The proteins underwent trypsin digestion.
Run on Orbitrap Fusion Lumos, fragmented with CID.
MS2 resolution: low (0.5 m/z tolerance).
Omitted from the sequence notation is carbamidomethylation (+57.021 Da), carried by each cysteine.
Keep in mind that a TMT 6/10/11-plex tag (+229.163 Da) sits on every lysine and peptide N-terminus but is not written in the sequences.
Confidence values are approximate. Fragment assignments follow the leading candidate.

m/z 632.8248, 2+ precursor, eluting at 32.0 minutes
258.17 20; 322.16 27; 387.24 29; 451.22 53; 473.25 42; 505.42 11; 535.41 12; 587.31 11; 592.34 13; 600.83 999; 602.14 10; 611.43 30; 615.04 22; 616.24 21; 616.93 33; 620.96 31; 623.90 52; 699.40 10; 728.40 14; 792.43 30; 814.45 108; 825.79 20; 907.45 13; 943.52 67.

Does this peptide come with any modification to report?
Yes. To report: oxidation on M7.

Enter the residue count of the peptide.
8 amino acid residues.

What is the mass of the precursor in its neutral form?
Evaluating 2 × (m/z − 1.00728) gives 1263.635 Da.

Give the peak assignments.
322.16 y2 +M(+15.99)R, 451.22 y3 +E, 792.43 y6 +ILD, 473.25 b2 +QD, 699.40 b4 +IL, 814.45 b5 +D, 943.52 b6 +E, 623.90 precursor-18^2

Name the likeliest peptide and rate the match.
QDILDEM(+15.99)R
Est. probability: 99%
Lower-ranked matches: n/a